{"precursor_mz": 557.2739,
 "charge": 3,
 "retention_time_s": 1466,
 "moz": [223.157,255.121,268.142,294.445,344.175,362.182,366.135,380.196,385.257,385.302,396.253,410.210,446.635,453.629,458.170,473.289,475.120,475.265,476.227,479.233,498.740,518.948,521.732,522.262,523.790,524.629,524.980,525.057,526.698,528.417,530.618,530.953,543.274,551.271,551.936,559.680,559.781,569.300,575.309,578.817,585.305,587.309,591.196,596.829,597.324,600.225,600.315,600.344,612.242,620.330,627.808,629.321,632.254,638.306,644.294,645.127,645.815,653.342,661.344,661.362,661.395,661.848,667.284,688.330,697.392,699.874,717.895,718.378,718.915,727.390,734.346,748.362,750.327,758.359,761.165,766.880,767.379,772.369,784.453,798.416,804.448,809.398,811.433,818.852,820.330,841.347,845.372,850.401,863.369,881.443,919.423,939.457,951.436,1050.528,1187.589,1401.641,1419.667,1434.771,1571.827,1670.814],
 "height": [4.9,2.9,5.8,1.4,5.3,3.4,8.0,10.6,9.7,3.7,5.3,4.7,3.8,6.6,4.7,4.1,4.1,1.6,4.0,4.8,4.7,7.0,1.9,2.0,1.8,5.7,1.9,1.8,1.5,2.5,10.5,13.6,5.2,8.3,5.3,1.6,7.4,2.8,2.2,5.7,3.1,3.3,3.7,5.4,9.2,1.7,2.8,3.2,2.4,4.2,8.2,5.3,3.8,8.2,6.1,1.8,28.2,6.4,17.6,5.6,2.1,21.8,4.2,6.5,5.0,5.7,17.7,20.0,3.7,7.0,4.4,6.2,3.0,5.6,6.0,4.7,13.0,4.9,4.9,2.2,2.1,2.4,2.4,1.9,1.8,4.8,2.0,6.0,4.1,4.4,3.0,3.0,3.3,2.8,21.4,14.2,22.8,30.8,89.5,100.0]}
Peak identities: a2 at 223.16, b3-H2O at 362.18, b3 at 380.20, y3 at 385.26, y8++ at 476.23, precursor-H2O+++ at 551.27, b10++ at 559.78, y5-H3PO4 at 569.30, y11-H3PO4++ at 596.83, y11++ at 645.82, y12-H3PO4++ at 661.34, y12-H3PO4++ M+1 at 661.85, y5 at 667.28, y13-H3PO4++ at 717.90, b13++ at 748.36, y13-NH3++ at 758.36, y13++ at 766.88, y7-NH3 at 863.37, y8 at 951.44, b11-H3PO4 at 1187.59, y12-H2O at 1401.64, y12 at 1419.67, y13-H3PO4 at 1434.77
Best match: HIEPELAGRDS[Phospho]PIR (99%)
PTMs: phosphorylation on S11; Molecular formula: C68H113N22O25P; Explained intensity: 33%; Bonds covered: 8 of 13; Source protein: Vacuolar fusion protein CCZ1 homolog (CCZ1, P86791)

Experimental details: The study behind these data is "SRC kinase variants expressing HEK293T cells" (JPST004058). The sample comes from Homo sapiens. Sample conditions: strain: HEK293T; material: cell lysate; extract: TiO2 phosphopeptide enrichment. Digestion protease: trypsin.